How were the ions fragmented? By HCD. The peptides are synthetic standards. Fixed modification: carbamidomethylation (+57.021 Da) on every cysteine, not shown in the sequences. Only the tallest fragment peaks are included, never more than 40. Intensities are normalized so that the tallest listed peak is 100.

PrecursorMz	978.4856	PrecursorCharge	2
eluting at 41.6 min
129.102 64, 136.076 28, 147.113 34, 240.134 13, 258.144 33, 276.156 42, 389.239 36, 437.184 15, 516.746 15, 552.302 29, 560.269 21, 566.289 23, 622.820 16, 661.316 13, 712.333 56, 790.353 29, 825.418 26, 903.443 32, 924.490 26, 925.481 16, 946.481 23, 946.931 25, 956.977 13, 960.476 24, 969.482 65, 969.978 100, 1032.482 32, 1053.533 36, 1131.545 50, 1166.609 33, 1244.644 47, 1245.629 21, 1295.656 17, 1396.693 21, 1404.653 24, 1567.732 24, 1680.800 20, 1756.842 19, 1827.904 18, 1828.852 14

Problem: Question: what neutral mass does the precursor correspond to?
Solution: In daltons, 1954.957, from (m/z − 1.00728) × 2.

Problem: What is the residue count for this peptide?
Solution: The peptide has 17 residues.

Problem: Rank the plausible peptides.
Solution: KAGSSETEIEVICYIEK
Chance of being right: 0.99
Alternative assignments: nothing close

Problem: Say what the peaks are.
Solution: y(1)-H2O (129.102) | imm. Y (136.076) | y(1) (147.113) | b(3)-NH3 (240.134) | y(2)-H2O (258.144) | y(2) (276.156) | y(3) (389.239) | int. ICY (437.184) | b(10) 2+ (516.746) | y(4) (552.302) | b(6) (560.269) | b(11) 2+ (566.289) | b(12) 2+ (622.820) | b(7) (661.316) | y(5) (712.333) | b(8) (790.353) | y(6) (825.418) | b(9) (903.443) | y(7) (924.490) | prec-H2O 2+ (969.482) | prec-NH3 2+ (969.978) | b(10) (1032.482) | y(8) (1053.533) | b(11) (1131.545) | y(9) (1166.609) | b(12) (1244.644) | y(10) (1295.656) | y(11) (1396.693) | b(13) (1404.653) | b(14) (1567.732) | b(15) (1680.800) | y(15) (1756.842) | y(16) (1827.904)

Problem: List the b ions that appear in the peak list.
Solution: b6, b7, b8, b9, b10, b11, b12, b13, b14 and b15.

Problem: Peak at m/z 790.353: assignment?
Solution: Peak m/z 790.353 -> b(8): the first 8 residues (KAGSSETE), charge 1+.

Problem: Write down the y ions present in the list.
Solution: y1, y2, y3, y4, y5, y6, y7, y8, y9, y10, y11, y15 and y16.